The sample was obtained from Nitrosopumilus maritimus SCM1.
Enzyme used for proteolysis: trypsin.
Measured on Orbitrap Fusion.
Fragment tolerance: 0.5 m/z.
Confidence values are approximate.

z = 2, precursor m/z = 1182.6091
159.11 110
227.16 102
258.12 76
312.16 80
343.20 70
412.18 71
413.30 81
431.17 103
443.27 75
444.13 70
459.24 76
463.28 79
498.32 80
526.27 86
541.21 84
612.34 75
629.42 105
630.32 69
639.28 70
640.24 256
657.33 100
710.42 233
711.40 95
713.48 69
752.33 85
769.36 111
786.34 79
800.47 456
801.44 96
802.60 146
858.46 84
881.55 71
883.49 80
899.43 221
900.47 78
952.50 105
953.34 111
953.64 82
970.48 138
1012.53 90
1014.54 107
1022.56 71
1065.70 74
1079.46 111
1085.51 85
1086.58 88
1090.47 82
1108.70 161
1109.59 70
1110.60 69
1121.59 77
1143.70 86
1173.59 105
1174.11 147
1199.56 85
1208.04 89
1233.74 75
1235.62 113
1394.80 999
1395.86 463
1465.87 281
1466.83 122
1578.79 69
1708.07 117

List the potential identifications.
QEWNVELAPVLADVPEDALQK
Estimated confidence: near certain
Alternatives: none found

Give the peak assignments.
  459.24 y4
  800.47 y7
  1014.54 y9
  1085.51 y10
  1394.80 y13
  1465.87 y14
  1578.79 y15
  1708.07 y16
  258.12 b2
  657.33 b5
  786.34 b6
  970.48 b8
  541.21 b4-NH3
  639.28 b5-H2O
  640.24 b5-NH3
  769.36 b6-NH3
  952.50 b8-H2O
  953.34 b8-NH3
  629.42 a5
  899.43 b7 or y8
  1173.59 prec-H2O^2
  159.11 imm W
  801.44 y7+i
  1395.86 y13+i
  1466.83 y14+i

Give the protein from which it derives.
DUF7482 domain-containing protein (Nmar_1753, A9A2X2), residues 214 to 234.

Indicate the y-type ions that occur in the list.
y4, y7, y9, y10, y13, y14, y15 and y16.

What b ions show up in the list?
b2, b5, b6 and b8.